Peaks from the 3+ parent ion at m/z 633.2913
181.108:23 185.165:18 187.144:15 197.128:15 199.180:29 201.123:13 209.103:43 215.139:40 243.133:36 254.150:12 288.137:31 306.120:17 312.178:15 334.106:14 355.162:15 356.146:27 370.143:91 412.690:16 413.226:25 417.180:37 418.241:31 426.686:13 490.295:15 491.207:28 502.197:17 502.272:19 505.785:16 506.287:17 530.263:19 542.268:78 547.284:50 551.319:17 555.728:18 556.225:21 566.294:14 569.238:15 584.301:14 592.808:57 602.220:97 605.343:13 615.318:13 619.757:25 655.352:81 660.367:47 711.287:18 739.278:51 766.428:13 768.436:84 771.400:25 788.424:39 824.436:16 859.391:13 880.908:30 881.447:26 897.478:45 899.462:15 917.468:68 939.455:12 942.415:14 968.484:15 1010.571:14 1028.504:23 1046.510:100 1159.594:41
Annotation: 418.241 y4 | 547.284 y5 | 660.367 y6 | 788.424 y7 | 917.468 y8 | 1046.510 y9 | 1159.594 y10 | 880.908 y15 2+ | 209.103 b2 | 602.220 b5 | 739.278 b6 | 370.143 b6 2+ | 426.686 b7 2+ | 491.207 b8 2+ | 555.728 b9 2+ | 619.757 b10 2+ | 771.400 y7-NH3 | 899.462 y8-H2O | 1028.504 y9-H2O | 306.120 b3-H2O | 181.108 a2 | 711.287 a6 | 215.139 int(LE-CO) | 243.133 int(LE) | 556.225 b9 2+ 13C
Possible peptides:
- HADYDHLEEQLETAAR: 0.99
Chemical formula: C80H120N24O30 | Theoretical neutral mass: 1896.8602 Da | Error: -4.3 ppm | Intensity explained: 51% | Bond coverage: 10 of 15 | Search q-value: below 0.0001 | Protein's organism: Chlorobaculum tepidum | Measured neutral mass: 1896.852 Da

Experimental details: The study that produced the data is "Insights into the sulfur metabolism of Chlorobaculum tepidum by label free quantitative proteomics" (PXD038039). In terms of species, the sample is from Chlorobaculum tepidum TLS. Sample details: material: whole cell lysate; time: 20 hours post incubation. enzyme=trypsin. Fragmented by HCD.